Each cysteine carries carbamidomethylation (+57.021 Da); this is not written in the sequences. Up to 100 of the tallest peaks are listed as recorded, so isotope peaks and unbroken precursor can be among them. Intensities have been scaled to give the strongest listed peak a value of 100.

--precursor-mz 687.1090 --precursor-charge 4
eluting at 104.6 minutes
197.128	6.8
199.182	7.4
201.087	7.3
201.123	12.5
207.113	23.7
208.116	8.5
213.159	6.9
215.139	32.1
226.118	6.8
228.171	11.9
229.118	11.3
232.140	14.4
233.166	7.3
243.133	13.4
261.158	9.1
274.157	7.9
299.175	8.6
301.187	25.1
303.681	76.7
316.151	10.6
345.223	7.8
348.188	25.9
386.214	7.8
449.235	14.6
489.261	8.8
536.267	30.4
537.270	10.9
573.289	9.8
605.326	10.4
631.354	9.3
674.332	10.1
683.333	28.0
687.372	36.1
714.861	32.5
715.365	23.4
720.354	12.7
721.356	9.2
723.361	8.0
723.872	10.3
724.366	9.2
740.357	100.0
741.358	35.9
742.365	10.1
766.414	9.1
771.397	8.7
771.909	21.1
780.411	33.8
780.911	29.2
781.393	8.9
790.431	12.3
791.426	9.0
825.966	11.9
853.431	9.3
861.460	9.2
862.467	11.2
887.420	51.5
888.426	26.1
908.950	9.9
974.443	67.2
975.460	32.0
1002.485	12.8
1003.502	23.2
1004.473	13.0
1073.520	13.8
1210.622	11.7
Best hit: VKSEETKELSLDSLIVSFGFSTSNK (prob. 0.99)
Mods: none
Chemical formula: C121H197N29O43
Monoisotopic mass: 2744.4120 Da
Precursor error: -1.9 ppm
Share of listed intensity explained: 59%
Bonds covered: 14 of 24
Source protein: Ferredoxin--NADP reductase (SMU_869, Q8DUN5)
Position in protein: 236-260
Organism: Streptococcus mutans
Order not fixed by the main ion series: V1-K2, S3-E5, K7-S13, N24-K25
Annotated peaks:
  261.158 y2
  348.188 y3
  449.235 y4
  536.267 y5
  683.333 y6
  740.357 y7
  887.420 y8
  974.443 y9
  1073.520 y10
  228.171 b2
  573.289 b5
  674.332 b6
  723.872 b13++
  780.411 b14++
  766.414 b21+++
  714.861 b13-H2O++
  771.397 b14-H2O++
  771.909 b14-NH3++
  201.123 int LS
  213.159 int IV
  215.139 int EL-CO
  229.118 int LD
  243.133 int EL
  316.151 int SLD
  537.270 y5 M+1
  715.365 b13-H2O++ M+1
  741.358 y7 M+1
  742.365 y7 M+2
  780.911 b14++ M+1
  888.426 y8 M+1

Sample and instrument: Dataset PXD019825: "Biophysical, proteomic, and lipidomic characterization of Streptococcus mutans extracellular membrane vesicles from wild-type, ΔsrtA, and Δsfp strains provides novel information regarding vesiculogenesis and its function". The sample under study is from Streptococcus mutans serotype C. Conditions of this sample: material: cytoplasmic membrane; medium: Terleckyj defined medium; genotype: wild type. Enzyme used for proteolysis: trypsin. MS/MS acquired on Q Exactive HF.